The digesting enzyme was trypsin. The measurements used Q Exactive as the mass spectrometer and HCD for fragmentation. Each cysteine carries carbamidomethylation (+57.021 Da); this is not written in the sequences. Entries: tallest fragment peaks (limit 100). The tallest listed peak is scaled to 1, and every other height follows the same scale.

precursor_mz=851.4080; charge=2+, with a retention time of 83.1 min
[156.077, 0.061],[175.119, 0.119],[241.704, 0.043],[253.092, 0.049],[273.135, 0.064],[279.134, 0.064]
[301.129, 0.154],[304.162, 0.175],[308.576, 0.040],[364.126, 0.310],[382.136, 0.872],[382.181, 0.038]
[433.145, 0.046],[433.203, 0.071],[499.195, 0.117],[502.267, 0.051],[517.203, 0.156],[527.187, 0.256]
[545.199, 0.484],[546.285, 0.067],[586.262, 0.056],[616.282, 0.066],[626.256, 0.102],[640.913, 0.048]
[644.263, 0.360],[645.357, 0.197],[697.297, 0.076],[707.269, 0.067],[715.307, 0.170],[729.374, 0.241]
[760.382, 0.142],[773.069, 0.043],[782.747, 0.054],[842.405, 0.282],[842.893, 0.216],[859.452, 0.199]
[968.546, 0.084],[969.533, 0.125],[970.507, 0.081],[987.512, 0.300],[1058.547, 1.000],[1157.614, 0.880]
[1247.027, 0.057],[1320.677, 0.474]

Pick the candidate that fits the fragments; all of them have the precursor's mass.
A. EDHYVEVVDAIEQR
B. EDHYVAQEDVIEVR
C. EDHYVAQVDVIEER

(C)
b and y ions matched to peaks: 8 for A, 11 for B and 16 for C.

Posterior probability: 99%
Assignments: y1 (175.119); DH internal (253.092); HY-CO internal (273.135); HY internal (301.129); y2 (304.162); b3-H2O (364.126); b3 (382.136); y3 (433.203); a4 (517.203); b4-H2O (527.187); b4 (545.199); y4 (546.285); b5-H2O (626.256); b5 (644.263); y5 (645.357); b6-H2O (697.297); b6 (715.307); y12++ (729.374); y6 (760.382); precursor-H2O++ (842.405); precursor-NH3++ (842.893); y7 (859.452); y8 (987.512); y9 (1058.547); y10 (1157.614); y11 (1320.677)